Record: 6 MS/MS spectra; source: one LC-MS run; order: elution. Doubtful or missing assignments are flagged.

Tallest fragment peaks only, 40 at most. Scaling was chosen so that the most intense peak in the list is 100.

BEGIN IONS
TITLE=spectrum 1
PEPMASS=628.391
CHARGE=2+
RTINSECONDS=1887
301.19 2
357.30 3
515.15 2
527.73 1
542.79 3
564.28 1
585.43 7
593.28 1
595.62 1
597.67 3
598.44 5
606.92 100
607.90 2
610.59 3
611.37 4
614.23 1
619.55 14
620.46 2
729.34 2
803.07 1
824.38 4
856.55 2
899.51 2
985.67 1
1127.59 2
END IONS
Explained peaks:
y3+ +PLK: 357.30
y5+ +SA: 515.15
y10++: 542.79
b8+: 899.51
precursor-H2O++: 619.55
Putative IDs:
#1 K(+43.01)VQKTISAPLK (tentative, 40%)
#2 (+43.01)-KVQKTISAPLK (doubtful, 20%)
#3 KVQK(+43.01)TISAPLK (doubtful, 10%)
These differ only in where the modification sits.

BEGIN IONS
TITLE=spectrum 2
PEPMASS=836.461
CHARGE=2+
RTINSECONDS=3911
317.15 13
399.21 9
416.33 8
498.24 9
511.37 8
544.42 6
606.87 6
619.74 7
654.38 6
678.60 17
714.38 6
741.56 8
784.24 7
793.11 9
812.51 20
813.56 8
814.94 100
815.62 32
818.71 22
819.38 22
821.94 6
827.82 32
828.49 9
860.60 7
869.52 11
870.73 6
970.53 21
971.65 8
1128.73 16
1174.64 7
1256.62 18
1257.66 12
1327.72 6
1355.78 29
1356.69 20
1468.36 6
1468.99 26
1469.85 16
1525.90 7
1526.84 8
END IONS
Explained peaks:
y3+ +LGK: 317.15
y4+ +V: 416.33
y5+ +Q: 544.42
y9+: 860.60
y12+ +RSA: 1174.64
b4+: 399.21
b5+ +V: 498.24
b6+ +R: 654.38
b7+ +S: 741.56
b8+ +A: 812.51
b9+ +G: 869.52
b10+ +T: 970.53
b12+ +SA: 1128.73
b13+ +Q: 1256.62
b14+ +V: 1355.78
b14++: 678.60
b15+ +L: 1468.99
b16+ +G: 1525.90
a14+: 1327.72
precursor-H2O++: 827.82
b8+ 13C: 813.56
b10+ 13C: 971.65
b13+ 13C: 1257.66
b14+ 13C: 1356.69
b15+ 13C: 1469.85
b16+ 13C: 1526.84
Putative IDs:
#1 (+43.01)-GGQLVRSAGTSAQVLGK (leaning, 75%)

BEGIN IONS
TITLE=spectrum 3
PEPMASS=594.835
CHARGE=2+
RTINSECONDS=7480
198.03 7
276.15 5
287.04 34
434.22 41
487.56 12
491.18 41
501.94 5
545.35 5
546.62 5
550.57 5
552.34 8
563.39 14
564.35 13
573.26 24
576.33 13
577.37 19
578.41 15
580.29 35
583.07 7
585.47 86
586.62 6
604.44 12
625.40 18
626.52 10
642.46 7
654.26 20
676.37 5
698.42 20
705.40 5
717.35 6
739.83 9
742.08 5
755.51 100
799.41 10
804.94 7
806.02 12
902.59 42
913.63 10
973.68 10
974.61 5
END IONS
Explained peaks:
y2+ +EK: 276.15
y5+ +PLV: 585.47
y6+ +I: 698.42
y7+ +G: 755.51
y8+ +F: 902.59
y9+ +A: 973.68
y9++: 487.56
b3+ +(+43.01)-TAA: 287.04
b4+ +F: 434.22
b5+ +G: 491.18
b6+ +I: 604.44
b9+ +PLV: 913.63
b2-H2O+: 198.03
a6+: 576.33
y5+ 13C: 586.62
y9+ 13C: 974.61
Putative IDs:
#1 (+43.01)-TAAFGIPLVEK (fairly confident, 90%)
Chemical formula: C55H89N13O16
Monoisotopic mass: 1187.6550 Da
Intensity explained: 62%
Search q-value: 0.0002
Protein: DEAD-box ATP-dependent RNA helicase CshA (cshA, P96614)
Species: Bacillus subtilis

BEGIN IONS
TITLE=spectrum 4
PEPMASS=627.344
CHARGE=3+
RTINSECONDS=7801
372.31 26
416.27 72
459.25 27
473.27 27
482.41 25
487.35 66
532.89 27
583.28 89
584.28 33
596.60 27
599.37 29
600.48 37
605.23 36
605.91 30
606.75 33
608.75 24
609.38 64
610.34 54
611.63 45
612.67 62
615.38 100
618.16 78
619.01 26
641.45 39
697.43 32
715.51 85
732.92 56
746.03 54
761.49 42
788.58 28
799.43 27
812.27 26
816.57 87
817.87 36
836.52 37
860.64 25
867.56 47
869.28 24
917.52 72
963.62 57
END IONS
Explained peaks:
y4+: 416.27
y5+ +A: 487.35
y6+ +I: 600.48
y7+ +D: 715.51
y8+ +T: 816.57
y9+ +F: 963.62
y9++: 482.41
b3+ +(+43.01)-KTV: 372.31
b6+ +PTA: 641.45
b7+ +F: 788.58
b8+ +E: 917.52
b8++: 459.25
b9++ +F: 532.89
b10++ +T: 583.28
b12++ +DI: 697.43
b13++ +A: 732.92
b14++ +G: 761.49
b15++ +I: 817.87
b16++ +V: 867.56
Putative IDs:
#1 (+43.01)-KTVPTAFEFTDIAGIVK (tentative, 60%)
#2 K(+43.01)TVPTAFEFTDIAGIVK (doubtful, 15%)
These differ only in where the modification sits.

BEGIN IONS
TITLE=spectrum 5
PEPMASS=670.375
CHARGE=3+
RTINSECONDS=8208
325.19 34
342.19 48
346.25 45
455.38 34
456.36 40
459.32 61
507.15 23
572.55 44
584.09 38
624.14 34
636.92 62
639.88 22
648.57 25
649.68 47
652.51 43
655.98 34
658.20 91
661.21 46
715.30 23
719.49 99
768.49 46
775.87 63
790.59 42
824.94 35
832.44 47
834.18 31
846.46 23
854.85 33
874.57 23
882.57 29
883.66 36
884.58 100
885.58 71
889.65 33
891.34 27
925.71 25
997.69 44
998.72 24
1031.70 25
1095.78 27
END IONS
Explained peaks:
y3+ +AQK: 346.25
y4+ +I: 459.32
y5+ +L: 572.55
y6+ +F: 719.49
y7+ +A: 790.59
y17++: 834.18
y18++ +V: 883.66
b4+: 456.36
b9+: 889.65
b16++: 775.87
b17++ +I: 832.44
b3-H2O+: 325.19
b14-H2O++: 636.92
y8-NH3+ or y18-H2O++: 874.57
Putative IDs:
#1 (+57.02)-VSVIGAGFTGATTAFLIAQK (leaning, 70%)

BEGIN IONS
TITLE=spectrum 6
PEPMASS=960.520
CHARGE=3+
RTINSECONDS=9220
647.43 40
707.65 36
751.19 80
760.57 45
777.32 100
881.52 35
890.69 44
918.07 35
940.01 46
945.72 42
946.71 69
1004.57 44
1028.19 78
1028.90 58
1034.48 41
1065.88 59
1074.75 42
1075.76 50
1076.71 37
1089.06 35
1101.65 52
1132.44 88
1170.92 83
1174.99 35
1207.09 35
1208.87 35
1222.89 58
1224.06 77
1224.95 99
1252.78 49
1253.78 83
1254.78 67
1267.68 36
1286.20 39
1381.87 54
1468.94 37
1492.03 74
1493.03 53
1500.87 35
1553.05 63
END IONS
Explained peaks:
y9+: 1004.57
y10+ +A: 1075.76
y11+ +V: 1174.99
b10+: 1034.48
b12+ +AF: 1252.78
b24++: 1224.06
y10+ 13C: 1076.71
Putative IDs:
#1 (+43.01)-SLAILIHGDAAFPGEGIVAETLNLSSLK (doubtful, 30%)

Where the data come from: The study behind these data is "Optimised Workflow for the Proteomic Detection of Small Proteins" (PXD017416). Sample origin: Bacillus subtilis subsp. subtilis str. 168. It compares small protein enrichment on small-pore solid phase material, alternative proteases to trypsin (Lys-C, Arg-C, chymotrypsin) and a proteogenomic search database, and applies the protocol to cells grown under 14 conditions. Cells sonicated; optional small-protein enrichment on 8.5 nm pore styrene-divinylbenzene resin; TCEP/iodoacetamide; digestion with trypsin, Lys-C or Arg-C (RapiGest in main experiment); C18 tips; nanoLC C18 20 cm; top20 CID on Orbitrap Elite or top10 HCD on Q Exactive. enzyme=trypsin. Precursors were fragmented using CID. Fragment m/z values are accurate only to about 0.5.